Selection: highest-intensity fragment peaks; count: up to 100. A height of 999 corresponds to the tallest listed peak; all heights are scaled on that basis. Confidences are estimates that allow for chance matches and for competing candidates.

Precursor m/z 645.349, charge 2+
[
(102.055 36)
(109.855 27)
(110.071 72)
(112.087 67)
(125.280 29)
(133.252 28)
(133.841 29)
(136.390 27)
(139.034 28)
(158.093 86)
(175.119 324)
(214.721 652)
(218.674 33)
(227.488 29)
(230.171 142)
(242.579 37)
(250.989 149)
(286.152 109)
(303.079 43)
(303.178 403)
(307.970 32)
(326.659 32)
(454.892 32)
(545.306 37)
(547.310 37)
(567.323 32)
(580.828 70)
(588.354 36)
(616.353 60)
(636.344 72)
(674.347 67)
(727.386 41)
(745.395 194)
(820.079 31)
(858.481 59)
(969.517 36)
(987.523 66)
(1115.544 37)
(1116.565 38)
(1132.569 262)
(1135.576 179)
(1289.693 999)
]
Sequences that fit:
1) EK[TMT6plex]EELEQR, probability 99%
Share of listed intensity explained: 60%; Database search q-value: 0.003; From protein: Eukaryotic translation initiation factor 3 subunit A (EIF3A, Q14152); Position in protein: 590-597; Order taken from the database: K2-E3
Peak assignments:
175.119 → y1
303.178 → y2
545.306 → y4
674.347 → y5
580.828 → y7^2+
616.353 → b3
745.395 → b4
858.481 → b5
987.523 → b6
158.093 → y1-NH3
286.152 → y2-NH3
727.386 → b4-H2O
969.517 → b6-H2O
102.055 → a1
588.354 → a3
636.344 → precursor-H2O^2+
1289.693 → precursor
112.087 → imm R-NH3
230.171 → tag ion

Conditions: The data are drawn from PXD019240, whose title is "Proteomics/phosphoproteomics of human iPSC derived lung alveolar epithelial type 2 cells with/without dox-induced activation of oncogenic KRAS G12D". The sample analysed here came from Homo sapiens. Recorded for this sample: strain: iPSC line with NKX2-1 GFP and SFTPC tdTomato reporters; material: iPSC-derived alveolar epithelial type 2 cells; genotype: doxycycline-inducible KRAS G12D in AAVS1; extract: whole proteome; tmt mix: doxycycline vs vehicle. Cleaved with trypsin. MS instrument: Q Exactive HF-X. The software merged each recognised isotope cluster into one peak at charge 1.